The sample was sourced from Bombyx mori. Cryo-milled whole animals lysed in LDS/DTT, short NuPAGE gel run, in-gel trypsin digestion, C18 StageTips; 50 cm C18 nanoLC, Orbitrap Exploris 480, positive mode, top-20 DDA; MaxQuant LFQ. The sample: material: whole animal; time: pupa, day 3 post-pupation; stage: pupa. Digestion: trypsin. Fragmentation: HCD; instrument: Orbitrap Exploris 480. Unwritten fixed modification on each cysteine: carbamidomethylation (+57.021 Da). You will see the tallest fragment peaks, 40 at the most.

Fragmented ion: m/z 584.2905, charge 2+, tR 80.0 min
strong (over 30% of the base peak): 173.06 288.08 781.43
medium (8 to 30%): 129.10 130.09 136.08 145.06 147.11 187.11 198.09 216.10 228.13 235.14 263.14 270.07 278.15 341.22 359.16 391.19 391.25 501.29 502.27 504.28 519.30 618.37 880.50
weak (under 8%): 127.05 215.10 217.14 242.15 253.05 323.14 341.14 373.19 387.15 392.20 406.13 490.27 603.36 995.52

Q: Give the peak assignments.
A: 147.11 -> y_1; 278.15 -> y_2; 519.30 -> y_4; 618.37 -> y_5; 781.43 -> y_6; 880.50 -> y_7; 995.52 -> y_8; 173.06 -> b_2; 288.08 -> b_3; 387.15 -> b_4; 129.10 -> y_1-H2O; 130.09 -> y_1-NH3; 501.29 -> y_4-H2O; 502.27 -> y_4-NH3; 270.07 -> b_3-H2O; 145.06 -> a_2; 359.16 -> a_4; 187.11 -> DV-CO internal; 215.10 -> DV internal; 228.13 -> VQ internal; 235.14 -> VY-CO internal; 242.15 -> QL internal; 263.14 -> VY internal; 341.22 -> VQL internal; 373.19 -> QLM internal; 490.27 -> VYVQ internal; 504.28 -> YVQL internal; 136.08 -> Imm-Y

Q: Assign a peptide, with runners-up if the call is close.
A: DGDVYVQLMK - almost certain, 99%

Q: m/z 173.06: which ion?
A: The ion b_2 gives the peak at m/z 173.06; it corresponds to the first 2 residues (DG), charge 1+.

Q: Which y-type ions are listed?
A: y1, y2, y4, y5, y6, y7 and y8.